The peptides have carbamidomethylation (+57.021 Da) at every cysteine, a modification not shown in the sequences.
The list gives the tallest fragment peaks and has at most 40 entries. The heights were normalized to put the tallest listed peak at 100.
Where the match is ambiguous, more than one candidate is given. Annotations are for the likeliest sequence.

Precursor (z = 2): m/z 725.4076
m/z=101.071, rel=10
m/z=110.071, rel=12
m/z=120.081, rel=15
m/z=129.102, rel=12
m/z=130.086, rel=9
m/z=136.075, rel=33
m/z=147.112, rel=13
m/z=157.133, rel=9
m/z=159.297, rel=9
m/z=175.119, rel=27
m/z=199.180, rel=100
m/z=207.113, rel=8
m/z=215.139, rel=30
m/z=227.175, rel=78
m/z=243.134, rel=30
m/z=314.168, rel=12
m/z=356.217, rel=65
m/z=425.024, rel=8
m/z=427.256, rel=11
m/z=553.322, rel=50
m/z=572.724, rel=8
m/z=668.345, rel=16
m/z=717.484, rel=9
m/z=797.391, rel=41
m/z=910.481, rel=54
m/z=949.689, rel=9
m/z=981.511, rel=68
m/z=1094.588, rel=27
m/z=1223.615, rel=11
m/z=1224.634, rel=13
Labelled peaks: {"175.119": "y1+ +R", "553.322": "y4+ +HQI", "668.345": "y5+ +D", "797.391": "y6+ +E", "910.481": "y7+ +L", "981.511": "y8+ +A", "1094.588": "y9+ +L", "227.175": "b2+ +LL", "356.217": "b3+ +E", "199.180": "a2+", "215.139": "int. LE-CO", "243.134": "int. LE", "314.168": "int. ELA", "427.256": "int. LELA", "101.071": "immonium Q", "110.071": "immonium H"}
Shortlist:
1. LLELALEDHQIR (99%)
Modifications: none | Calculated mass: 1448.7987 Da | Precursor error: +1.3 ppm | Intensity explained: 79% | Bonds covered: 8 of 11 | Organism: Helicobacter pylori

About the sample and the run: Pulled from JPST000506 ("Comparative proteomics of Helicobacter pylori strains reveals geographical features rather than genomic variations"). Experimental condition: organism: Helicobacter pylori. Digestion enzyme: trypsin.